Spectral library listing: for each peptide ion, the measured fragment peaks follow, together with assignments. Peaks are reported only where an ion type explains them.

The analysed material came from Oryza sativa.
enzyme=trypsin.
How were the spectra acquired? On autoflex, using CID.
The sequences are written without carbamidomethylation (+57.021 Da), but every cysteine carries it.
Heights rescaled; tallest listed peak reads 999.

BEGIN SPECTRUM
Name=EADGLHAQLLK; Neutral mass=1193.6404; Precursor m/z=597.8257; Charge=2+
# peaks
peak_mz=260.198, height=27, assignment=y2
peak_mz=355.126, height=21, assignment=b4-H2O
peak_mz=373.280, height=22, assignment=y3
peak_mz=450.247, height=20, assignment=int. LHAQ
peak_mz=458.225, height=30, assignment=a5
peak_mz=486.218, height=16, assignment=b5
peak_mz=501.341, height=30, assignment=y4
peak_mz=572.375, height=93, assignment=y5
peak_mz=605.270, height=29, assignment=b6-H2O
peak_mz=623.279, height=45, assignment=b6
peak_mz=676.306, height=22, assignment=b7-H2O
peak_mz=709.435, height=195, assignment=y6
peak_mz=794.378, height=16, assignment=a8
peak_mz=804.362, height=81, assignment=b8-H2O
peak_mz=822.375, height=95, assignment=b8
peak_mz=822.519, height=38, assignment=y7
peak_mz=879.541, height=113, assignment=y8
peak_mz=917.447, height=67, assignment=b9-H2O
peak_mz=935.459, height=128, assignment=b9
peak_mz=994.568, height=182, assignment=y9
peak_mz=1030.530, height=39, assignment=b10-H2O
peak_mz=1048.541, height=85, assignment=b10
peak_mz=1065.608, height=70, assignment=y10
peak_mz=1194.649, height=999, assignment=p
END SPECTRUM
Est. probability: 0.99

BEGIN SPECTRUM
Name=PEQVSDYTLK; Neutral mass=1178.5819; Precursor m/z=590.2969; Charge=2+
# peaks
peak_mz=227.101, height=171, assignment=b2
peak_mz=355.163, height=186, assignment=b3
peak_mz=361.246, height=102, assignment=y3
peak_mz=454.231, height=130, assignment=b4
peak_mz=468.239, height=105, assignment=y8-H2O++
peak_mz=541.258, height=78, assignment=b5
peak_mz=639.271, height=75, assignment=b6-NH3
peak_mz=656.287, height=224, assignment=b6
peak_mz=726.372, height=999, assignment=y6
peak_mz=819.355, height=154, assignment=b7
peak_mz=825.437, height=578, assignment=y7
peak_mz=902.396, height=140, assignment=b8-H2O
peak_mz=936.465, height=244, assignment=y8-NH3
peak_mz=953.492, height=615, assignment=y8
peak_mz=1064.514, height=90, assignment=y9-H2O
peak_mz=1082.552, height=561, assignment=y9
END SPECTRUM
Est. probability: 0.99

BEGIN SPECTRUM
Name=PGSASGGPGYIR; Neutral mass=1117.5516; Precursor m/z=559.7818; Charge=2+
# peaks
peak_mz=224.102, height=13, assignment=b3-H2O
peak_mz=242.112, height=34, assignment=b3
peak_mz=285.155, height=10, assignment=a4
peak_mz=313.148, height=27, assignment=b4
peak_mz=382.170, height=12, assignment=b5-H2O
peak_mz=400.180, height=17, assignment=b5
peak_mz=496.214, height=15, assignment=b7-H2O
peak_mz=605.339, height=37, assignment=y5
peak_mz=662.360, height=55, assignment=y6
peak_mz=719.382, height=111, assignment=y7
peak_mz=788.403, height=14, assignment=y8-H2O
peak_mz=806.415, height=178, assignment=y8
peak_mz=877.450, height=59, assignment=y9
peak_mz=946.473, height=25, assignment=y10-H2O
peak_mz=964.481, height=96, assignment=y10
peak_mz=1003.497, height=13, assignment=y11-H2O
peak_mz=1021.504, height=144, assignment=y11
peak_mz=1118.557, height=999, assignment=p
END SPECTRUM
Est. probability: 0.99